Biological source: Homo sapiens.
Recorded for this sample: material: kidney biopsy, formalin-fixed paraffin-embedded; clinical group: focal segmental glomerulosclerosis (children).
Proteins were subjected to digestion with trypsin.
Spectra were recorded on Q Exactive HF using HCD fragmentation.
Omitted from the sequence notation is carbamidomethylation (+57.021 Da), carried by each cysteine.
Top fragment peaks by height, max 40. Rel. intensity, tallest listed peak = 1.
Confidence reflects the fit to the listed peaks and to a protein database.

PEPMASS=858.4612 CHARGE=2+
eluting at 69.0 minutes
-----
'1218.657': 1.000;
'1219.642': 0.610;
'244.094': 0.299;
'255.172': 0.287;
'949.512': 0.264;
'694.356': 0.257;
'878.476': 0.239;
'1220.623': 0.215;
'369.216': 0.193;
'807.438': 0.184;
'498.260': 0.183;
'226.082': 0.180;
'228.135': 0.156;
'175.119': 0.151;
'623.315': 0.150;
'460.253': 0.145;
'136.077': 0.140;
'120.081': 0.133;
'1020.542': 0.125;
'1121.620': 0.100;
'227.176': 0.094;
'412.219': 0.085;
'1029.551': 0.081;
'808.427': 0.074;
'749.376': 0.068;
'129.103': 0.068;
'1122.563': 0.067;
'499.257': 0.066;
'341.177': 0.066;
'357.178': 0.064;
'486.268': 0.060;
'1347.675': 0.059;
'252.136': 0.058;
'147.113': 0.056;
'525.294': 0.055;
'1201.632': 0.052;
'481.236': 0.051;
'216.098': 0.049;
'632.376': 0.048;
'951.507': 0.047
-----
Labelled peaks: 136.077 -> Imm-Y; 175.119 -> y1; 216.098 -> int. NE-CO; 226.082 -> int. NE-H2O; 227.176 -> a2; 228.135 -> int. IN; 244.094 -> int. NE; 255.172 -> b2; 357.178 -> int. INE; 369.216 -> b3; 412.219 -> int. PTAAA; 460.253 -> y4; 481.236 -> b4-NH3; 498.260 -> b4; 623.315 -> y5; 694.356 -> y6; 749.376 -> b7-H2O; 807.438 -> y7; 878.476 -> y8; 949.512 -> y9; 1020.542 -> y10; 1201.632 -> y12-NH3; 1218.657 -> y12; 1347.675 -> y13
Proposed peptide: (fo)-IINEPTAAAIAYGLDR, 0.85; something else, 0.15
Mods: formylation on the N-terminus
Precursor error: +11.0 ppm
Cleavages seen: 11 of 15
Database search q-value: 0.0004
Residues the ladder does not order: I1-I2, P5-T6, G13-D15